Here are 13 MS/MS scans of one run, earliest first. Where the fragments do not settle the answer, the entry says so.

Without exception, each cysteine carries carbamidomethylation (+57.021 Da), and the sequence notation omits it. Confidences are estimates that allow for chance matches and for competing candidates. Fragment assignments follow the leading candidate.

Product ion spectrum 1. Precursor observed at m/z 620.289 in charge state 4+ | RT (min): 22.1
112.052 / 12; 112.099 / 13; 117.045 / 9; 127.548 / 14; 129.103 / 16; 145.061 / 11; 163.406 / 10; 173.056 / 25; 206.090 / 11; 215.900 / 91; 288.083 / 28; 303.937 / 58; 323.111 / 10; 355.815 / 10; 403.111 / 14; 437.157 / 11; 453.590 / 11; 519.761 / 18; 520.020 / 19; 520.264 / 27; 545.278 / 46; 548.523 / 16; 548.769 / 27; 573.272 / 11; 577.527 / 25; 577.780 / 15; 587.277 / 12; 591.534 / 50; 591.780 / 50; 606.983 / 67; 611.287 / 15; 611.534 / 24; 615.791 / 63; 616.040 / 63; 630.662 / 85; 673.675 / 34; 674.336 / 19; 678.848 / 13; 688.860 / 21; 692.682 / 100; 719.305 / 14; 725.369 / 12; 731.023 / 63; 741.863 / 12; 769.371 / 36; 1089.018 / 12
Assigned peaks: none made
Peptide: no reliable match

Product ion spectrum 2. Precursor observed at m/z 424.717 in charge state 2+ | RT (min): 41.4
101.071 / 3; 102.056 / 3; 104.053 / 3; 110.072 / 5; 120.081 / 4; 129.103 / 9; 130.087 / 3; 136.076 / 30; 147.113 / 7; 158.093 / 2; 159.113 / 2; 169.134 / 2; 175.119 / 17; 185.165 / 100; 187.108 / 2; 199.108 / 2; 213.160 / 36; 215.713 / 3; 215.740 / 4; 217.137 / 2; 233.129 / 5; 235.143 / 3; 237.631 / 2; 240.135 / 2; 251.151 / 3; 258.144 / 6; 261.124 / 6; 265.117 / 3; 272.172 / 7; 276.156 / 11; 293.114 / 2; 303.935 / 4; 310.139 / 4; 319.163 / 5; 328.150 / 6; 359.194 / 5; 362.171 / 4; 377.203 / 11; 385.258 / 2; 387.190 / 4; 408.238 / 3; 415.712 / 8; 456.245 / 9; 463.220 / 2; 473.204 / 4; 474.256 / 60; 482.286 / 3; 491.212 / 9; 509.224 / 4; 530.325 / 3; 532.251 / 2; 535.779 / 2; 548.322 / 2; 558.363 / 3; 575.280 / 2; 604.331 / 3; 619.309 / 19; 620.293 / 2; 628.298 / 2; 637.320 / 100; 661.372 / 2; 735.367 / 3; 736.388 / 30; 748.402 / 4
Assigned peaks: 175.119 y1 +R, 272.172 y2 +P, 385.258 y3 +I, 548.322 y4 +Y, 101.071 a1, 158.093 a2, 415.712 prec-H2O^2, 136.076 immonium Y
Peptide: QGDYIPR [high]
Modifications: none | Molecular formula: C37H57N11O12 | Monoisotopic mass: 847.4188 Da | From protein: Acyl-CoA dehydrogenase family member 10 (Acad10, Q8K370) | Residues whose order the peaks leave open: Q1-D3
Likely interfering peptide: IVYPTEK (2+, m/z 425.24): 147.113 y1, 213.160 b2, 276.156 y2, 377.203 y3, 474.256 y4, 637.320 y5, 736.388 y6

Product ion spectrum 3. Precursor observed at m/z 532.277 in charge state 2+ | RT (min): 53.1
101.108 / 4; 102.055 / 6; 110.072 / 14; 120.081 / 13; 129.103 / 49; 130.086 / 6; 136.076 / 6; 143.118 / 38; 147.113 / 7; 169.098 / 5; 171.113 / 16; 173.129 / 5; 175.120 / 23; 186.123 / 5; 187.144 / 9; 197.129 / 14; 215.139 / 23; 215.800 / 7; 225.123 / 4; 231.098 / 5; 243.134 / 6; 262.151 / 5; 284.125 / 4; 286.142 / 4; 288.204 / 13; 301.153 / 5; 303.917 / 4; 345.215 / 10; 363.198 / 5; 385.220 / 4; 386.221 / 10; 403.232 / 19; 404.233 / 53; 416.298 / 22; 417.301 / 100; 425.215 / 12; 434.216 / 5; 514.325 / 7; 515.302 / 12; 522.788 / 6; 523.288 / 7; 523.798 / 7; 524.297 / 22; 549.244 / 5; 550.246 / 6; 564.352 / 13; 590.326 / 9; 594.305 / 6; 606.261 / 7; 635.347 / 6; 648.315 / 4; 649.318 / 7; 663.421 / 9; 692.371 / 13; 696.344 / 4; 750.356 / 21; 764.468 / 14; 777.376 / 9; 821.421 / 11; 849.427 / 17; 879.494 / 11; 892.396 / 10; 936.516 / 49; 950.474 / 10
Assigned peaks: 175.120 y1 +R, 262.151 y2 +S, 425.215 y3 +Y, 635.347 y5 +PI, 692.371 y6 +G, 821.421 y7 +E, 243.134 b2 +EL, 225.123 b2-H2O, 102.055 a1, 215.139 a2, 136.076 immonium Y
Peptide: ELEGPIYSR [high]
Modifications: none | Molecular formula: C47H74N12O16 | Monoisotopic mass: 1062.5346 Da | From protein: SLIT-ROBO Rho GTPase-activating protein 2 (Srgap2, Q91Z67) | Residues whose order the peaks leave open: E1-L2, P5-I6
Likely interfering peptide: KGDTVYILR (2+, m/z 532.81): 186.123 b2, 288.204 y2, 301.153 b3, 564.352 y4, 663.421 y5, 764.468 y6, 879.494 y7, 936.516 y8

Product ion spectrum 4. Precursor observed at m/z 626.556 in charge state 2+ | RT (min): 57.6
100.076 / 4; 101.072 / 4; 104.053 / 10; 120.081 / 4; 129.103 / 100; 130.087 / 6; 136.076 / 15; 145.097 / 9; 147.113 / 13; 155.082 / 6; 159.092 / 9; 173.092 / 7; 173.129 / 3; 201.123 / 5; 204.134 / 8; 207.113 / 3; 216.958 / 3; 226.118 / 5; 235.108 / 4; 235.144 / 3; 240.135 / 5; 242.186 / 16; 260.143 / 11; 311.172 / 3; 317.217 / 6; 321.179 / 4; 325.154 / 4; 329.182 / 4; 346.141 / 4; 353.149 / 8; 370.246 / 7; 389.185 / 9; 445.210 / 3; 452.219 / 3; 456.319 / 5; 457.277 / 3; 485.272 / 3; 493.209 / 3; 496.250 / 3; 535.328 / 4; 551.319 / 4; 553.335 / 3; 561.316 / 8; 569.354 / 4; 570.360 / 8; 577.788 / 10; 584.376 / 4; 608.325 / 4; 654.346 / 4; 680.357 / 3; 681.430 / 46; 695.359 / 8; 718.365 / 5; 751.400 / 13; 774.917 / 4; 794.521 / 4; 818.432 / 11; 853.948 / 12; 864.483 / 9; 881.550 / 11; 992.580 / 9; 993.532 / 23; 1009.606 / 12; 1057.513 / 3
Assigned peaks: none made
Peptide: no confident match
Some peaks fit a peptide that may have been co-isolated: LKQSLPPGLAVK (2+, m/z 625.90): 147.113 y1, 242.186 b2, 317.217 y3, 370.246 b3, 457.277 b4, 570.360 b5, 584.376 y6, 681.430 y7, 881.550 y9, 1009.606 y10

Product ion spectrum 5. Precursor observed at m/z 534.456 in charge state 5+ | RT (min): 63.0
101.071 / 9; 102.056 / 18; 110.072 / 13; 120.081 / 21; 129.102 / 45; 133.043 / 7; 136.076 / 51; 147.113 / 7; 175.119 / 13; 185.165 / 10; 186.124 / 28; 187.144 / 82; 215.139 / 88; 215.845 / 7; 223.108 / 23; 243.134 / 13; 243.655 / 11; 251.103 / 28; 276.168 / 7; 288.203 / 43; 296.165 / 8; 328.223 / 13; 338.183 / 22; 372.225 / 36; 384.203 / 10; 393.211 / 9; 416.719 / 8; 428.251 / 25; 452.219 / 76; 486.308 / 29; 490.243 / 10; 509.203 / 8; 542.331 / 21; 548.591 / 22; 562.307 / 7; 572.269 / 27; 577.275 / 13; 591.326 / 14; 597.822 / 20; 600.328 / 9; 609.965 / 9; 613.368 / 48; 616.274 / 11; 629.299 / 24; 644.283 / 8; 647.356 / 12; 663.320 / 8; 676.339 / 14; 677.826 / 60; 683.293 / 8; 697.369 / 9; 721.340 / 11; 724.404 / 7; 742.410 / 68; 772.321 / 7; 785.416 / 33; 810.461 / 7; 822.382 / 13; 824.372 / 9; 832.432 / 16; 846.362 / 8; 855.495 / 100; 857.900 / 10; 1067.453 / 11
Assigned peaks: 175.119 y1 +R, 338.183 y2 +Y, 683.293 y5 +DTE, 846.362 y6 +Y, 822.382 y14^2, 548.591 y14^3, 857.900 y15^2 +A, 572.269 y15^3, 609.965 y16^3 +L, 509.203 b4-H2O, 102.056 immonium E, 110.072 immonium H, 120.081 immonium F, 136.076 immonium Y
Peptide: FDYTVTNLAGGPKPHSHYDTEYR [high]
Modifications: none | Molecular formula: C120H170N32O38 | Monoisotopic mass: 2667.2354 Da | From protein: Lysophosphatidic acid phosphatase type 6 (Acp6, Q8BP40) | Residues whose order the peaks leave open: F1-N7, G10-H17, D19-E21

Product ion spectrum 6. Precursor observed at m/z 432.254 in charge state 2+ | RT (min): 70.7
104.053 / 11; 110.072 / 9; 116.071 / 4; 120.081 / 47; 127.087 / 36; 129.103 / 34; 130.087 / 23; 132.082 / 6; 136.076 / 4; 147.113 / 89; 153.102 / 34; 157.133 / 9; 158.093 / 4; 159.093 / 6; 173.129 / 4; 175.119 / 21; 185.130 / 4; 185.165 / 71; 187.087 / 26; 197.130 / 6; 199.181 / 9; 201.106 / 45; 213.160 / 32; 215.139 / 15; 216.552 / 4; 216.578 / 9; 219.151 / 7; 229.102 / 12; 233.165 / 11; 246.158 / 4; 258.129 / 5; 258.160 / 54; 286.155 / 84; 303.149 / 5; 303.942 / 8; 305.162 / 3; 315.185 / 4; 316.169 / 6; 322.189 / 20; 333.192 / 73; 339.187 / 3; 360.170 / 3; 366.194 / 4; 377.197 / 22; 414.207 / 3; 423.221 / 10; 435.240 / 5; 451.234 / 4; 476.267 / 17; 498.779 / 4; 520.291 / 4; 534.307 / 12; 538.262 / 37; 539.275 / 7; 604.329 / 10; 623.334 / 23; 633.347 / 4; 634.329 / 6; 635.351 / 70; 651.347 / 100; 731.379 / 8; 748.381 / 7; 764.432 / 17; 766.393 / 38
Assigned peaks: 175.119 y1 +R, 322.189 y2 +F, 451.234 y3 +E, 538.262 y4 +S, 651.347 y5 +L, 764.432 y6 +L, 213.160 b2 +VL, 158.093 y1-NH3, 305.162 y2-NH3, 185.165 a2, 120.081 immonium F
Peptide: VLLSEFR [high]
Modifications: none | Molecular formula: C40H66N10O11 | Monoisotopic mass: 862.4913 Da | From protein: Serine/threonine-protein kinase N1 (Pkn1, P70268) | Residues whose order the peaks leave open: none

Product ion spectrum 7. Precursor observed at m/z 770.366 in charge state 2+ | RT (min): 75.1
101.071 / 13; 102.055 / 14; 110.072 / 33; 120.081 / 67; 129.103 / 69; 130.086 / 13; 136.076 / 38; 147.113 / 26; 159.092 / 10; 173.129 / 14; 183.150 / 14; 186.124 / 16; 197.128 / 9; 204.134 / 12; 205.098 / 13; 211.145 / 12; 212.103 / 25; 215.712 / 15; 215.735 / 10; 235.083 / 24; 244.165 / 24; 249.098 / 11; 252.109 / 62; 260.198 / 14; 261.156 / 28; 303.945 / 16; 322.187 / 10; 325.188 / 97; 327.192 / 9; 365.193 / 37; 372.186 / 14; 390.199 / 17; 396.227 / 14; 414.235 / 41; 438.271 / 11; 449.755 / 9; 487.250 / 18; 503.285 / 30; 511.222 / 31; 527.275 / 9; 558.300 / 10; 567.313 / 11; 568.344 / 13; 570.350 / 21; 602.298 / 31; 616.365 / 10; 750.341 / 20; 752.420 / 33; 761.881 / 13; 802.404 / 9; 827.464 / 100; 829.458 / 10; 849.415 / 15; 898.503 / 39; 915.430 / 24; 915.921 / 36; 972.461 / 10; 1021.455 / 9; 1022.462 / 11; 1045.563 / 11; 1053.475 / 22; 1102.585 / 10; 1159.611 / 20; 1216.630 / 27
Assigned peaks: 147.113 y1 +K, 204.134 y2 +G, 261.156 y3 +G, 129.103 y1-H2O, 130.086 y1-NH3, 186.124 y2-H2O, 102.055 immonium E, 120.081 immonium F
Peptide: KDSGSSSVFAESPGGK [low]; alternatively QRVSSSCLTMENK [very low]
Different peptides fit this precursor.
Likely interfering peptide: YGKDATNVGDEGGFAPNILENK (3+, m/z 770.37): 390.199 y3, 503.285 y4, 616.365 y5, 750.341 b7, 827.464 y7, 849.415 b8, 898.503 y8, 1021.455 b10, 1045.563 y9, 1102.585 y10, 1159.611 y11

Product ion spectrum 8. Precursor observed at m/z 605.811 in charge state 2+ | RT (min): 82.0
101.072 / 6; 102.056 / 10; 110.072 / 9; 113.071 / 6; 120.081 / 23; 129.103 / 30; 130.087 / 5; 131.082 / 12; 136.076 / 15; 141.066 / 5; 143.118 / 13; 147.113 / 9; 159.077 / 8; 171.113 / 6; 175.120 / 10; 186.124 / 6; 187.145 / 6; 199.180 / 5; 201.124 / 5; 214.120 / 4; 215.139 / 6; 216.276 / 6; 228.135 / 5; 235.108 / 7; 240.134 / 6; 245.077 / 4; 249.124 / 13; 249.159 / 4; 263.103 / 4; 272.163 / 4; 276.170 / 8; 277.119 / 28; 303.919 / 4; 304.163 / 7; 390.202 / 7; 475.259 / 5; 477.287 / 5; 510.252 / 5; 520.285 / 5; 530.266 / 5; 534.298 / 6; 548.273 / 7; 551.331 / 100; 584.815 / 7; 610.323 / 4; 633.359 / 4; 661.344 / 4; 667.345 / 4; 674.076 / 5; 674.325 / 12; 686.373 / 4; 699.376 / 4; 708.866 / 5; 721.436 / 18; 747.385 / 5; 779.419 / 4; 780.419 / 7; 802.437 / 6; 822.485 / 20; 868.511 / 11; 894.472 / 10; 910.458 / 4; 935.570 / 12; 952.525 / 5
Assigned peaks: 147.113 y1 +K, 129.103 y1-H2O, 130.087 y1-NH3, 201.124 y2-NH3, 240.134 b3-H2O
Peptide: VSASLM(+15.99)GTVMAK [very low]; alternatively VSASLMGTVM(+15.99)AK [very low]
The doubt is over which residue is modified.

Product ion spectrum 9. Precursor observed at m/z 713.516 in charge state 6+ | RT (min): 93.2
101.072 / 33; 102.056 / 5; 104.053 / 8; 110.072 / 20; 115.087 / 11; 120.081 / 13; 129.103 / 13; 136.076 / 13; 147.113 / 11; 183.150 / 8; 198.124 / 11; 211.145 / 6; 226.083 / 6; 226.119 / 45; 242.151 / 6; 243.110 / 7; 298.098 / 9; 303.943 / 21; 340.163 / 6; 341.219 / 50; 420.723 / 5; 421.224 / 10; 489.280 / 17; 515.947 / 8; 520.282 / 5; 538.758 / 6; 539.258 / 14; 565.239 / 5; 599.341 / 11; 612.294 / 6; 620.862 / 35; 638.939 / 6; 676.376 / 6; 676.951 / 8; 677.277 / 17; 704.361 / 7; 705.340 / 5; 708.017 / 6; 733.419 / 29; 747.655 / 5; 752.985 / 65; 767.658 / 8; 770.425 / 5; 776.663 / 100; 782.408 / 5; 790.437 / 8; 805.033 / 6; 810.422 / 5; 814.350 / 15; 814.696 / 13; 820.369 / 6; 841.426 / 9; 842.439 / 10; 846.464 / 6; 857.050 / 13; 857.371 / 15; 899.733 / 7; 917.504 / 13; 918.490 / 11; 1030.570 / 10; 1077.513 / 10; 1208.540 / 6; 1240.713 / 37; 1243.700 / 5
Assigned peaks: 147.113 y1 +K, 520.282 y4 +EML, 770.425 y6 +HI, 917.504 y7 +F, 1030.570 y8 +I, 1240.713 y10 +PL, 620.862 y10^2, 733.419 y12^2 +PQ, 489.280 y12^3, 790.437 y13^2 +N, 918.490 y15^2 +QQ, 298.098 b2 +HC, 676.951 b18^3, 752.985 b20^3 +LD, 776.663 b21^3 +A, 814.350 b22^3 +L, 857.050 b23^3 +Q, 899.733 b24^3 +Q, 129.103 y1-H2O, 676.376 y11-NH3^2, 183.150 internal PL-CO, 198.124 internal PQ-CO, 211.145 internal PL, 226.119 internal PQ, 242.151 internal LQ, 243.110 internal QN, 340.163 internal QNP, 101.072 immonium Q, 102.056 immonium E, 104.053 immonium M, 110.072 immonium H, 120.081 immonium F
Peptide: HCCGIAQMHEHSSLGHADLDALQQNPQPLIFHIEMLK [high]
Modifications: only the fixed ones | Molecular formula: C184H287N55O55S4 | Monoisotopic mass: 4275.0234 Da | From protein: AH receptor-interacting protein (Aip, O08915) | Residues whose order the peaks leave open: H1-C2, C3-D18, L19-D20, P26-Q27, P28-L29, H32-I33, E34-L36

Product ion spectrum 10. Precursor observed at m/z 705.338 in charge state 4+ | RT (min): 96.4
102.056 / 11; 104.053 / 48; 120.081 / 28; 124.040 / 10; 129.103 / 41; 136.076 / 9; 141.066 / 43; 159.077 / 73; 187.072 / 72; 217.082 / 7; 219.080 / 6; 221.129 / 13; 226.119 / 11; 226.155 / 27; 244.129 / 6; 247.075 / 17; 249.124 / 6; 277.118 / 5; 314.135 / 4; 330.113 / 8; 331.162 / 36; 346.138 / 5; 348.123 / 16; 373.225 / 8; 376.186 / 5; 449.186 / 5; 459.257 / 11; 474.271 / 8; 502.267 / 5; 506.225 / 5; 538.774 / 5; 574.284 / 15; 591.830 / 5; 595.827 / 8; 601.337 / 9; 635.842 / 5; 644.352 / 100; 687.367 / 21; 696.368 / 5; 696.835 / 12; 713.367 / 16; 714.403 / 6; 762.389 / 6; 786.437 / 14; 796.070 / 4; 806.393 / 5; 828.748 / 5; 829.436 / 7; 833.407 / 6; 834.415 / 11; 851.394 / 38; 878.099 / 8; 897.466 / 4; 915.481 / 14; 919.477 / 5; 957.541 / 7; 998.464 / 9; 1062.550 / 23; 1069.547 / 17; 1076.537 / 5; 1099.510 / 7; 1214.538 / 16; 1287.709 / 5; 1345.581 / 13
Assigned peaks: 331.162 y3 +PQS, 459.257 y4 +K, 574.284 y5 +D, 687.367 y6 +I, 786.437 y7 +V, 915.481 y8 +E, 1062.550 y9 +F, 595.827 y10^2 +K, 1287.709 y11 +P, 644.352 y11^2, 1069.547 y18^2, 713.367 y18^3, 762.389 y19^3 +F, 796.070 y20^3 +T, 834.415 y21^3 +D, 878.099 y22^3 +M, 187.072 b2 +GE, 217.082 y2-NH3, 314.135 y3-NH3, 221.129 y4-H2O^2, 897.466 y8-H2O, 635.842 y11-NH3^2, 159.077 a2, 219.080 internal MD-CO, 226.119 internal PQ, 226.155 internal PK, 244.129 internal DK, 247.075 internal MD, 249.124 internal TF, 277.118 internal FE, 330.113 internal MDT-H2O, 348.123 internal MDT, 373.225 internal PKF, 376.186 internal FEV, 474.271 internal PTFK, 502.267 internal PKFE, 506.225 internal KFDD, 601.337 internal PKFEV, 102.056 immonium E, 104.053 immonium M, 120.081 immonium F
Peptide: GEMDTFPTFKFDDPKFEVIDKPQS [very high]
Modifications: none | Molecular formula: C129H188N28O41S | Monoisotopic mass: 2817.3207 Da | From protein: ATP synthase peripheral stalk subunit F6, mitochondrial (Atp5pf, P97450) | Residues whose order the peaks leave open: G1-E2, P7-D13, P22-S24

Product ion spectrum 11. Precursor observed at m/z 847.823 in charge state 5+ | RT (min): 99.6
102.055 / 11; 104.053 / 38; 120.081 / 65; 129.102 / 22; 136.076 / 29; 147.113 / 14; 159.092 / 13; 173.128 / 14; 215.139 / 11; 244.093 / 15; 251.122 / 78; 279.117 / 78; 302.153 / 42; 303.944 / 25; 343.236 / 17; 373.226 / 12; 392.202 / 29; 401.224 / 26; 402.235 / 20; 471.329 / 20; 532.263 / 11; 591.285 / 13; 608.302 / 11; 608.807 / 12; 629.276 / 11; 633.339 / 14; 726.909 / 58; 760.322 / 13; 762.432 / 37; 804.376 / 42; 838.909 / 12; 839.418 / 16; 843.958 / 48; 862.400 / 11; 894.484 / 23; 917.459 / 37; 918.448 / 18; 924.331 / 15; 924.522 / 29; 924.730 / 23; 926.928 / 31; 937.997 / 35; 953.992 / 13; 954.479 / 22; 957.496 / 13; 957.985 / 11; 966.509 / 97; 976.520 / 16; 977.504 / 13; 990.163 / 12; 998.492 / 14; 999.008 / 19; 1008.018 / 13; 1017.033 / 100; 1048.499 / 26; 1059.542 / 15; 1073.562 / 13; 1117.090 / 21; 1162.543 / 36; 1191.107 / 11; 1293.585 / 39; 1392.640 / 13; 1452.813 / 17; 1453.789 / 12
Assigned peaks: none made
Peptide: not identified

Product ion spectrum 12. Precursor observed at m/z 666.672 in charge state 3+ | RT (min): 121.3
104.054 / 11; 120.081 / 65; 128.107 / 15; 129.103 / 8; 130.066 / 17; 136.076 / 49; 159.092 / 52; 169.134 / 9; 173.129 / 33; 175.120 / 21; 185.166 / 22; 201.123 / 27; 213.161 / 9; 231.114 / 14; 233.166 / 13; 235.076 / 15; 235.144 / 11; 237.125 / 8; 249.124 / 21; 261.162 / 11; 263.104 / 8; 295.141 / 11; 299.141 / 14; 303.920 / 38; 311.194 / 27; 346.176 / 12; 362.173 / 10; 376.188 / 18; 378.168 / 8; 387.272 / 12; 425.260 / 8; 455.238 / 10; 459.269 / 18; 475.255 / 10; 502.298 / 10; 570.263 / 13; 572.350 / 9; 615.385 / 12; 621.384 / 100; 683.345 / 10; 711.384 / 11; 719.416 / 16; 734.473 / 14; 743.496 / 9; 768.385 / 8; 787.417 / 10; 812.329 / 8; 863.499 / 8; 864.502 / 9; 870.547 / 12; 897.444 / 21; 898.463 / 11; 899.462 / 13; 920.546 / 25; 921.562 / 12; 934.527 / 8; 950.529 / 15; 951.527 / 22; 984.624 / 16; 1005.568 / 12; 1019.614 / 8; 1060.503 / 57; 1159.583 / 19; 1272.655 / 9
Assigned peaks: none made
Peptide: not identified

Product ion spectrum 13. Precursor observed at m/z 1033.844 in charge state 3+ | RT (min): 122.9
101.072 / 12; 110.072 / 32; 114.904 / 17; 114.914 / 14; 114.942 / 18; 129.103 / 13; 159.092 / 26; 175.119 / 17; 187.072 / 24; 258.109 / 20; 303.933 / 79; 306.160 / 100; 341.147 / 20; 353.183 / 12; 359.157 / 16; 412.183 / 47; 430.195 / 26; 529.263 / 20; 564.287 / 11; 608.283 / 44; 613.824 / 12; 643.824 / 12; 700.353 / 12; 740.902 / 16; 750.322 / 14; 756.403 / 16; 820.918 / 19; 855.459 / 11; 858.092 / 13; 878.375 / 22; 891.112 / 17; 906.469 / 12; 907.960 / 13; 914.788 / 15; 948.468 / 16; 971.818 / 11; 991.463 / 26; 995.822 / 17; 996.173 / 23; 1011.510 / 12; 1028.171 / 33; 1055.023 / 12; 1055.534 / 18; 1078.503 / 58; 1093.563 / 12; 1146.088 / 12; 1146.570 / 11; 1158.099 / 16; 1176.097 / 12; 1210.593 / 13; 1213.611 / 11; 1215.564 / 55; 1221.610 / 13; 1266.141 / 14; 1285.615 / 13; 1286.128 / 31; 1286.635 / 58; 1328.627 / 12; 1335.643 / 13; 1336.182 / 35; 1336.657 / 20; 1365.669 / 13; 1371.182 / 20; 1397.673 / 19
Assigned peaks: 175.119 y1 +R, 306.160 y2 +M, 750.322 y6, 878.375 y7 +Q, 991.463 y8 +I, 1078.503 y9 +S, 1215.564 y10 +H, 608.283 y10^2, 1328.627 y11 +I, 907.960 y15^2, 1221.610 y20^2, 1286.128 y21^2 +E, 1335.643 y22^2 +V, 1371.182 y23^2 +A, 971.818 y25^3 +AT, 187.072 b2 +DA, 258.109 b3 +A, 359.157 b4 +T, 430.195 b5 +A, 529.263 b6 +V, 1285.615 b12, 756.403 b14^2 +LL, 820.918 b15^2 +E, 1011.510 b18^2 +MIH, 1055.023 b19^2 +S, 1397.673 b25^2, 341.147 b4-H2O, 412.183 b5-H2O, 1028.171 prec-NH3^3, 101.072 immonium Q, 110.072 immonium H, 1286.635 y21^2 iso1
Peptide: DAATAVEQEKEILLEMIHSIQNSQDMR [very high]
Modifications: none | Molecular formula: C129H215N37O47S2 | Monoisotopic mass: 3098.5012 Da | From protein: BAG family molecular chaperone regulator 2 (Bag2, Q91YN9) | Residues whose order the peaks leave open: D1-A2, Q8-I12, N22-D25

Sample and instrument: The sample was obtained from Mus musculus. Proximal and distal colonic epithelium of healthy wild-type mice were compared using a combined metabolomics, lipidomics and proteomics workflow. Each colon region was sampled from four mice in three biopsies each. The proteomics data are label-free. For digestion, trypsin was used. The spectra come from Q Exactive HF-X, and fragmentation was by HCD.